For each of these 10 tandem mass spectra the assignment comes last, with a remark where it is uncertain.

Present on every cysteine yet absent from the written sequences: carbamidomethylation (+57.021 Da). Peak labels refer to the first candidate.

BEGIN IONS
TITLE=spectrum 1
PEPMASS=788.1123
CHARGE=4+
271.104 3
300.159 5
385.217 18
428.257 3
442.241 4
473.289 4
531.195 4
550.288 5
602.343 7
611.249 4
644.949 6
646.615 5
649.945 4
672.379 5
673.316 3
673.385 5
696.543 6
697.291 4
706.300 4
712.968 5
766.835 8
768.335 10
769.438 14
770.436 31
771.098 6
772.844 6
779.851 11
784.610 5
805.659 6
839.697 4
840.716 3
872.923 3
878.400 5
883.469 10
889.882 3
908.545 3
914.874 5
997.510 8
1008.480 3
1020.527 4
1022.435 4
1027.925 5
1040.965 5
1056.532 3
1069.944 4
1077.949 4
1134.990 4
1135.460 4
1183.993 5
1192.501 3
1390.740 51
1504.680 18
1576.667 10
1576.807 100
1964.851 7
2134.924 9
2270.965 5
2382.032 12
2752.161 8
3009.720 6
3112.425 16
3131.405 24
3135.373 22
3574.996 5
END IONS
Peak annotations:
m/z 473.289: y4
m/z 672.379: y6
m/z 769.438: y7
m/z 385.217: y7++
m/z 883.469: y8
m/z 442.241: y8++
m/z 997.510: y9
m/z 673.316: y12++
m/z 1056.532: y19++
m/z 878.400: b7
m/z 1964.851: b16
m/z 1504.680: b12-NH3
m/z 2134.924: b18-H2O
Interpretation: M(+15.99)KGQCEKCQEILSVD(-18.01)CSTNNPAQANLR (doubtful, 15%); or M(+15.99)KGQCEKCQEILS(-18.01)VDCSTNNPAQANLR (doubtful, 10%); or M(+15.99)KGQCEKCQE(-18.01)ILSVDCSTNNPAQANLR (doubtful, 5%)

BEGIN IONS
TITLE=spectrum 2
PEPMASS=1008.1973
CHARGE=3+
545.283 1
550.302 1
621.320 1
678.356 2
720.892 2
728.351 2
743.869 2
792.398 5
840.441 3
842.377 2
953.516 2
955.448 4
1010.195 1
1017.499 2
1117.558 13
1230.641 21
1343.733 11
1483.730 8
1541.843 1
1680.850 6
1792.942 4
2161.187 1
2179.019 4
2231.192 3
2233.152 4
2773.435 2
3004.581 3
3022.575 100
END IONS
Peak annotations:
m/z 842.377: y9
m/z 955.448: y10
m/z 1483.730: y15
m/z 840.441: y17++
m/z 1792.942: y18
m/z 953.516: y19++
m/z 2231.192: y22
m/z 550.302: b5
m/z 678.356: b7
m/z 792.398: b8
m/z 1117.558: b11
m/z 1230.641: b12
m/z 1343.733: b13
m/z 720.892: b14++
m/z 3022.575: parent
Interpretation: HIADLAGNPEVILPVPAFNVIN(+0.98)GGSHAGNK (leaning, 65%); or HIADLAGNPEVILPVPAFNVINGGSHAGN(+0.98)K (doubtful, 20%)

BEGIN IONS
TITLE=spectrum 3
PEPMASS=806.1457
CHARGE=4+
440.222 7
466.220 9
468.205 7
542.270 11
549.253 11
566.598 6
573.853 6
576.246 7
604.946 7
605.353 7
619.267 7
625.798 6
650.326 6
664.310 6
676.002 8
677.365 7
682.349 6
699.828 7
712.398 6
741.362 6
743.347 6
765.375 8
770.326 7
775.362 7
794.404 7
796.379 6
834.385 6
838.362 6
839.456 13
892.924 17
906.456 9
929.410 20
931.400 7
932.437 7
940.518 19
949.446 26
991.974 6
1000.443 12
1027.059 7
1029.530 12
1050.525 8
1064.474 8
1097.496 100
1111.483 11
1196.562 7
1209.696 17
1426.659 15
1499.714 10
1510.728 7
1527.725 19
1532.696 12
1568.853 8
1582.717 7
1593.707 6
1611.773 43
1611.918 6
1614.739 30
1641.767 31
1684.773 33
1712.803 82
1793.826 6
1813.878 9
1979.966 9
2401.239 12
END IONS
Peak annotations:
m/z 929.410: y7
m/z 1000.443: y8
m/z 1097.496: y9
m/z 549.253: y9++
m/z 1196.562: y10
m/z 664.310: b12++
m/z 1426.659: b13
m/z 1527.725: b14
m/z 1641.767: b15
m/z 1712.803: b16
m/z 906.456: b17++
m/z 676.002: b19+++
m/z 1510.728: b14-NH3
Interpretation: M(+15.99)KET(-18.01)AEAFLGHNVTNAVITVPAYFNDSQR (doubtful, 10%); or M(+15.99)KE(-18.01)TAEAFLGHNVTNAVITVPAYFNDSQR (doubtful, 10%); or M(+15.99)KETAE(-18.01)AFLGHNVTNAVITVPAYFNDSQR (doubtful, 10%); or MKE(-18.01)TAEAFLGH(+15.99)NVTNAVITVPAYFNDSQR (doubtful, 5%)

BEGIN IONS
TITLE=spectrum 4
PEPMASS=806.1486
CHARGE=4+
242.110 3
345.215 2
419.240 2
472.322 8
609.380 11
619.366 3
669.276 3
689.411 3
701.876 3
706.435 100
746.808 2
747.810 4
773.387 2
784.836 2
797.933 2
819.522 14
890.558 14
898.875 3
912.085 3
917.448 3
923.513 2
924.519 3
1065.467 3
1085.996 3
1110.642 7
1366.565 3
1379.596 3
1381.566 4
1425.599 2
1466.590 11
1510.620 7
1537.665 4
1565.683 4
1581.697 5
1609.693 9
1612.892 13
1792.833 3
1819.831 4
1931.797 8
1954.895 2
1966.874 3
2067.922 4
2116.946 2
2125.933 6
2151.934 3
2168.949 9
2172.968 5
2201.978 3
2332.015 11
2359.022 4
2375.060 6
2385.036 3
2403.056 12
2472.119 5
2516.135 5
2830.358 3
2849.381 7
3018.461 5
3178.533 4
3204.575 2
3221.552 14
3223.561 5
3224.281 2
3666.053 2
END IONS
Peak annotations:
m/z 472.322: y4
m/z 609.380: y5
m/z 706.435: y6
m/z 819.522: y7
m/z 890.558: y8
m/z 1110.642: y10
m/z 701.876: y12++
m/z 1612.892: y14
m/z 917.448: y25+++
m/z 2849.381: y26
m/z 1510.620: b15
m/z 1609.693: b16
m/z 1819.831: b18
m/z 2168.949: b21
m/z 2332.015: b22
m/z 2403.056: b23
m/z 2516.135: b24
m/z 689.411: y6-NH3
m/z 797.933: y14-H2O++
m/z 242.110: b3-H2O
m/z 746.808: b15-H2O++
m/z 2385.036: b23-H2O
m/z 1581.697: a16
m/z 2375.060: a23
m/z 3221.552: parent
m/z 419.240: int ALPH
Interpretation: TTGIVMDSGDGVTHTVPIYEGYALPHAILR with a potassium ion in place of a proton (+37.956 Da) (unlocalised) (tentative, 40%)

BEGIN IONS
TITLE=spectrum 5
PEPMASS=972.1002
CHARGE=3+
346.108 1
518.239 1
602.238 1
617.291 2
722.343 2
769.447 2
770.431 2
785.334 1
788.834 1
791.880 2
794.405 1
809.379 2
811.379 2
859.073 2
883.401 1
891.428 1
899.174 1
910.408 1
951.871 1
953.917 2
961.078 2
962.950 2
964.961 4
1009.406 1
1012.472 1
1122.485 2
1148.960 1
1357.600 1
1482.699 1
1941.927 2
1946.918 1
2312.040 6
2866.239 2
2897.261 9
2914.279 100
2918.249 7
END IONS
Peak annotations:
m/z 769.447: y7
m/z 891.428: y16++
m/z 1012.472: y18++
m/z 2312.040: y20
m/z 910.408: y23+++
m/z 785.334: b13++
m/z 1148.960: b20-NH3++
m/z 2914.279: parent
Interpretation: GQCEKCQEILSVDCSTNNPAQANLR with a sodium ion in place of a proton (+21.982 Da) (unlocalised) (tentative, 40%)

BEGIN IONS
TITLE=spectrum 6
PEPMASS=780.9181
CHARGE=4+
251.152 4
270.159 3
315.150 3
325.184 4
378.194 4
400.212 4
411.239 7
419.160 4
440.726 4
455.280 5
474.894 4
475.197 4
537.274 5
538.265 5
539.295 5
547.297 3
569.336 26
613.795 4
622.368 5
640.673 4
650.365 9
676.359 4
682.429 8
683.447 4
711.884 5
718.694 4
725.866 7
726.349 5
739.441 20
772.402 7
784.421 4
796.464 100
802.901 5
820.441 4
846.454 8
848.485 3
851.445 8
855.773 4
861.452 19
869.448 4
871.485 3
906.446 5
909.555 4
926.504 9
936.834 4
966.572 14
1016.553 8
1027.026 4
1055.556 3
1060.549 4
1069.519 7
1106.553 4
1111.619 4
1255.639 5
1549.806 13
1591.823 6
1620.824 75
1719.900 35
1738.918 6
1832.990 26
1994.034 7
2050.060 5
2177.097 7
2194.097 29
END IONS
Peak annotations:
m/z 569.336: y5
m/z 682.429: y6
m/z 739.441: y7
m/z 796.464: y8
m/z 909.555: y9
m/z 455.280: y9++
m/z 966.572: y10
m/z 869.448: b14++
m/z 1106.553: b19++
m/z 851.445: b23+++
m/z 547.297: y12-NH3++
m/z 411.239: b3-H2O
m/z 539.295: b4-H2O
m/z 676.359: b5-H2O
m/z 906.446: b7-H2O
m/z 1069.519: b8-H2O
m/z 613.795: b9-NH3++
m/z 725.866: b11-H2O++
m/z 726.349: b11-NH3++
m/z 1549.806: b12-H2O
m/z 1620.824: b13-H2O
m/z 1719.900: b14-H2O
m/z 1832.990: b15-H2O
m/z 1994.034: b16-NH3
m/z 2050.060: b17-H2O
m/z 2194.097: b19-H2O
m/z 251.152: int HL
Interpretation: W(+15.99)LLQHTEYRPQVAVICGSGLGGLTAHLK (doubtful, 30%)

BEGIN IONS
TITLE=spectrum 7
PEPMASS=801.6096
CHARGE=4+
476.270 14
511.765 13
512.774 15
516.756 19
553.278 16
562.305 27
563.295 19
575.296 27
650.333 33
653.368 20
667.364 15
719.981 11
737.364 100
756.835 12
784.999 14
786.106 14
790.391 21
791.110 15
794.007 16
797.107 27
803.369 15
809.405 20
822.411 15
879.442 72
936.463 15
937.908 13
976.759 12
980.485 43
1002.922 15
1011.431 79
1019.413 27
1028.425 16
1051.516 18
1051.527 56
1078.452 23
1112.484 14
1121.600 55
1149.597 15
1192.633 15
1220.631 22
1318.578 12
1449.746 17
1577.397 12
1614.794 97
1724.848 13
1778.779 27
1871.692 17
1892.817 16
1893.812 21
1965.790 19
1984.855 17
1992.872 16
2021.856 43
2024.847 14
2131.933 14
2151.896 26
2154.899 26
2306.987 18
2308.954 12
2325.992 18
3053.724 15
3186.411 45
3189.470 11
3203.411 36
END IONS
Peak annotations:
m/z 476.270: y4
m/z 563.295: y5
m/z 650.333: y6
m/z 737.364: y7
m/z 879.442: y9
m/z 980.485: y10
m/z 1051.527: y11
m/z 1149.597: b9
m/z 575.296: b9++
m/z 1220.631: b10
m/z 667.364: b11++
m/z 1724.848: b14
m/z 1112.484: b18++
m/z 976.759: b26+++
m/z 790.391: y8-H2O
m/z 1965.790: y18-H2O
m/z 1019.413: y19-NH3++
m/z 516.756: b8-H2O++
m/z 2306.987: b19-H2O
m/z 1121.600: a9
m/z 1192.633: a10
m/z 797.107: parent-H2O++++
Interpretation: DIKEKLCYVALDFENEM(+15.99)ATAASSSSLEK plus a calcium ion in place of two protons (+37.947 Da), site not determined (tentative, 40%)

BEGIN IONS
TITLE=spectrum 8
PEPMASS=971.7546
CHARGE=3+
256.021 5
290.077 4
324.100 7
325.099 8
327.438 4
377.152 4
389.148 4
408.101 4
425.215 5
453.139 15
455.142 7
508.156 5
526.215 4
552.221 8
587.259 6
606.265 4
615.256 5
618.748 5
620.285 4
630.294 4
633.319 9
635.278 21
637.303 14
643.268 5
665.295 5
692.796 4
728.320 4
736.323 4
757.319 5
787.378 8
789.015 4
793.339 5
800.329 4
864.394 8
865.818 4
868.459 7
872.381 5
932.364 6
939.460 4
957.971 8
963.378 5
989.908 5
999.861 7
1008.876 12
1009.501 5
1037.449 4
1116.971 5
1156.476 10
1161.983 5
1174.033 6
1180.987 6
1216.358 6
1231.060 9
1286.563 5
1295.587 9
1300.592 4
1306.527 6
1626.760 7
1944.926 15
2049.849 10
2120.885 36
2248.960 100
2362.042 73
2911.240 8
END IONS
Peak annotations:
m/z 635.278: y10++
m/z 692.796: y11++
m/z 989.908: y16++
m/z 2049.849: y17
m/z 2120.885: y18
m/z 2248.960: y20
m/z 2362.042: y21
m/z 1231.060: y22++
m/z 1295.587: y23++
m/z 324.100: b2
m/z 453.139: b3
m/z 552.221: b4
m/z 665.295: b5
m/z 793.339: b7
m/z 864.394: b8
m/z 872.381: y7-NH3
m/z 1286.563: y23-H2O++
m/z 637.303: a5
m/z 389.148: int CEV
Interpretation: YCEVLGAAATTDYNN(+0.98)NHEGREEDQR (leaning, 80%)

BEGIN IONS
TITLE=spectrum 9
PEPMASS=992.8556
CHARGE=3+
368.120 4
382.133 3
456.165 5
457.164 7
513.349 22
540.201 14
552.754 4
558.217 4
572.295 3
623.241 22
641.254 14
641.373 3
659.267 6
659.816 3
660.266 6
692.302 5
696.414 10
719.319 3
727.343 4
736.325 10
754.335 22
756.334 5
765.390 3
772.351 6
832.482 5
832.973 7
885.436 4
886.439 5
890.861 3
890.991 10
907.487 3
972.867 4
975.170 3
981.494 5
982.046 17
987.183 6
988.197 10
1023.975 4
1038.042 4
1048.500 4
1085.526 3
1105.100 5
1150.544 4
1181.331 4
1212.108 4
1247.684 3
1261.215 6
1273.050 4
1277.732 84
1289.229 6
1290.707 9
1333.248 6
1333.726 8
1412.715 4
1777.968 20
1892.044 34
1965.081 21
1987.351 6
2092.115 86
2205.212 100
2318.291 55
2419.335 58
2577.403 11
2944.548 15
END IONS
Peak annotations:
m/z 513.349: y4
m/z 1277.732: y11
m/z 832.482: y14++
m/z 1892.044: y16
m/z 982.046: y17++
m/z 2092.115: y18
m/z 2205.212: y19
m/z 2318.291: y20
m/z 2419.335: y21
m/z 2577.403: y23
m/z 1289.229: y23++
m/z 457.164: b6
m/z 558.217: b7
m/z 659.267: b8
m/z 772.351: b9
m/z 885.436: b10
m/z 1085.526: b12
m/z 1038.042: y18-NH3++
m/z 382.133: b5-H2O
m/z 540.201: b7-H2O
m/z 641.254: b8-H2O
m/z 754.335: b9-H2O
m/z 987.183: parent-NH3+++
m/z 886.439: b10 M+1
Interpretation: D(-18.01)GSASGTTLLEALDCILPPTRPTDKPLR (doubtful, 15%); or DGSAS(-18.01)GTTLLEALDCILPPTRPTDKPLR (doubtful, 10%); or DGS(-18.01)ASGTTLLEALDCILPPTRPTDKPLR (doubtful, 10%)

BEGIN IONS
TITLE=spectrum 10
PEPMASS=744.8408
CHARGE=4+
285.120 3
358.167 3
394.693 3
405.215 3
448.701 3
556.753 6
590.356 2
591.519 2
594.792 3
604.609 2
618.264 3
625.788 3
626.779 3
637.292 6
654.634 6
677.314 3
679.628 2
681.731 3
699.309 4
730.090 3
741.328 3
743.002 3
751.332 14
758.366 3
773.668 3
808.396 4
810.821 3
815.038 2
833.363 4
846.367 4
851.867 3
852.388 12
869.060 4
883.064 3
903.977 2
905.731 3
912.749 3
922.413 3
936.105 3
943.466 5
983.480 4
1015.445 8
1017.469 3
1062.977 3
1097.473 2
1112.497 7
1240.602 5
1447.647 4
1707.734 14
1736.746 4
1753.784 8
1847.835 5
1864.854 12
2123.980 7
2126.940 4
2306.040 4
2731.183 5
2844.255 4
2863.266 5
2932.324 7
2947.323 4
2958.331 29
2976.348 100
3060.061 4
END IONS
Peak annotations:
m/z 637.292: y5
m/z 751.332: y6
m/z 852.388: y7
m/z 1015.445: y8
m/z 1112.497: y9
m/z 556.753: y9++
m/z 1240.602: y10
m/z 2863.266: y26
m/z 1736.746: b17
m/z 1864.854: b18
m/z 654.634: b19+++
m/z 1062.977: b20++
m/z 358.167: y3-NH3
m/z 2306.040: y21-H2O
m/z 1847.835: b18-NH3
m/z 2976.348: parent
Interpretation: LSLEGDHSTPPSAYGSVKPYTNFDAER, carrying a potassium ion in place of a proton (+37.956 Da) at an undetermined site (tentative, 40%)

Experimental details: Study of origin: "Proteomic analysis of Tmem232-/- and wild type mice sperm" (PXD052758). The origin of the sample is Mus musculus. Protease for the digest: trypsin. Acquisition instrument: timsTOF Pro. Note that fragments of known charge are reported as if singly charged.